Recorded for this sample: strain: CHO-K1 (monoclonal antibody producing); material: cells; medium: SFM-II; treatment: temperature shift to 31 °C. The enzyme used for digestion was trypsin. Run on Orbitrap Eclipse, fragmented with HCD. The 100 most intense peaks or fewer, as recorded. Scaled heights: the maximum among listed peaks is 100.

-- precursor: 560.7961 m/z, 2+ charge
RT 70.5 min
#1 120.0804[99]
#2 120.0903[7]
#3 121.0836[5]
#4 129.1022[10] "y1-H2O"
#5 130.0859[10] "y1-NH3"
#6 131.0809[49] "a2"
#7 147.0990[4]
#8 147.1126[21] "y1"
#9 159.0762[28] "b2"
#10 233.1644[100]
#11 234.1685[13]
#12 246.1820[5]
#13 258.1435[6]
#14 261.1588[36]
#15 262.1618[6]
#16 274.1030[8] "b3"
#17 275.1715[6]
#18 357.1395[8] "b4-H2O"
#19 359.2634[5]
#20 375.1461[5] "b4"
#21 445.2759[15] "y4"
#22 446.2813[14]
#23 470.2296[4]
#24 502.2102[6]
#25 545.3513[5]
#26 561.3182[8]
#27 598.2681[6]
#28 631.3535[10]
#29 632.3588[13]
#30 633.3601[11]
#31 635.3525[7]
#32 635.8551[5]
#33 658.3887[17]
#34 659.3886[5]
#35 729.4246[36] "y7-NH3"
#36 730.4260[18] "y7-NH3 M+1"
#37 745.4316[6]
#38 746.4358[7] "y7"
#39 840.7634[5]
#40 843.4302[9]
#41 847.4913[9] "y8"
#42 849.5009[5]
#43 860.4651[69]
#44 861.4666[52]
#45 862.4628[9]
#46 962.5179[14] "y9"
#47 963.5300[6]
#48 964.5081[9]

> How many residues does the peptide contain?
It contains 11 residues.

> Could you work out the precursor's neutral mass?
1119.578 Da; that is (m/z − 1.00728) times 2.

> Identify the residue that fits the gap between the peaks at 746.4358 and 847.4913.
The residue mass of threonine (T) is 101.0477, which matches the gap of 101.0555.

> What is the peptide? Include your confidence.
1) ASDTSLTQGLK (almost certain, 99%)